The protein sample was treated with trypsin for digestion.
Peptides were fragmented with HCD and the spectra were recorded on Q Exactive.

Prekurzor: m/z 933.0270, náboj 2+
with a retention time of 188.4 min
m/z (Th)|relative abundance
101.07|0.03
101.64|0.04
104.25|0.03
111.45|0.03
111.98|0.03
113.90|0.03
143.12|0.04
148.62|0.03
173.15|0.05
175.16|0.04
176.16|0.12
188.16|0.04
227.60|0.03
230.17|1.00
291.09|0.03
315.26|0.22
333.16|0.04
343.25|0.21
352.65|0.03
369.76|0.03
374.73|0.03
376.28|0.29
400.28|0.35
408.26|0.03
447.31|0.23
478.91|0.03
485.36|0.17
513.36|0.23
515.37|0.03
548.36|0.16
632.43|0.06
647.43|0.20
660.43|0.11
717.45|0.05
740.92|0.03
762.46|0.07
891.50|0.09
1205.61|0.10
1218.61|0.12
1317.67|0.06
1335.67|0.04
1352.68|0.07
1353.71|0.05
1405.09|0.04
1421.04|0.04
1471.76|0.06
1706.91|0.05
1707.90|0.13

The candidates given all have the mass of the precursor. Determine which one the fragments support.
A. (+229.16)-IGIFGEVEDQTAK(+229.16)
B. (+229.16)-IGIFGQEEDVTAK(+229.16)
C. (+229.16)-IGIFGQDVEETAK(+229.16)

(+229.16)-IGIFGQEEDVTAK(+229.16), candidate B.

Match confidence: 0.99
Peak labels: 101.07 is imm. Q | 230.17 is whole tag | 315.26 is a1 | 333.16 is int FGQ | 343.25 is b1 | 376.28 is y1 | 400.28 is b2 | 447.31 is y2 | 485.36 is a3 | 513.36 is b3 | 548.36 is y3 | 632.43 is a4 | 647.43 is y4 | 660.43 is b4 | 717.45 is b5 | 762.46 is y5 | 891.50 is y6 | 1205.61 is y9 | 1218.61 is b9 | 1317.67 is b10 | 1335.67 is y10-NH3 | 1352.68 is y10 | 1471.76 is b12-H2O